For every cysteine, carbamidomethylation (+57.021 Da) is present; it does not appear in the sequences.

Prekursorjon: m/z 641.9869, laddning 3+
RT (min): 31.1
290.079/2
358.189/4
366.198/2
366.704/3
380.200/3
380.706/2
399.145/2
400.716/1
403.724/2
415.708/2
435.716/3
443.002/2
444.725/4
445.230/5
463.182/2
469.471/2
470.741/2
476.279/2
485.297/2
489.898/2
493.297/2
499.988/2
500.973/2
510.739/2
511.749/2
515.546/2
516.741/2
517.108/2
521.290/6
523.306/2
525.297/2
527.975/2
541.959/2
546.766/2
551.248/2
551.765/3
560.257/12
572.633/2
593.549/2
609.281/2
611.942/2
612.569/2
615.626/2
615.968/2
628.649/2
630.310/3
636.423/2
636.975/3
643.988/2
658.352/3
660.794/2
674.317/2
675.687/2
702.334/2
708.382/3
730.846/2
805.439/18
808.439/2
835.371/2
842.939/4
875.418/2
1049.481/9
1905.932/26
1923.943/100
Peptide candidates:
1) RLNHHTECAPMLFAAR	99%
Modifications: only the fixed ones
Formula: C82H130N28O22S2
Theoretical neutral mass: 1922.9356 Da
Share of listed intensity explained: 54%
Backbone bonds with an ion: 9 of 15
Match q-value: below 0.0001
Protein: Serine-pyruvate aminotransferase (CCNA_02687, A0A0H3CB84)
Species: Caulobacter vibrioides
Neutral mass: 1922.939 Da
Peak labels:
* 380.200 = b6 2+
* 435.716 = b7-H2O 2+
* 444.725 = b7 2+
* 493.297 = a4
* 521.290 = b4
* 551.248 = b9-H2O 2+
* 560.257 = b9 2+
* 658.352 = b5
* 674.317 = b11 2+
* 702.334 = y12 2+
* 708.382 = y6
* 730.846 = b12 2+
* 805.439 = y7
* 875.418 = b15 2+
* 1923.943 = precursor

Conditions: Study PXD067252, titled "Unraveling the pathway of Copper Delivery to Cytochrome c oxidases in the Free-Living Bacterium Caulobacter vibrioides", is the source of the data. Taxon: Caulobacter vibrioides NA1000. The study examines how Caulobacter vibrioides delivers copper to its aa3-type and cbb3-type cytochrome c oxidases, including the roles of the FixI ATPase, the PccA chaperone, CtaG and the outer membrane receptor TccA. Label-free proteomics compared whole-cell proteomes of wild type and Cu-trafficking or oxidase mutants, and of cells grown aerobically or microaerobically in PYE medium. Recorded for this sample: strain: NA1000; material: whole cells. Enzyme used for proteolysis: trypsin. Mass spectrometer used: timsTOF Pro.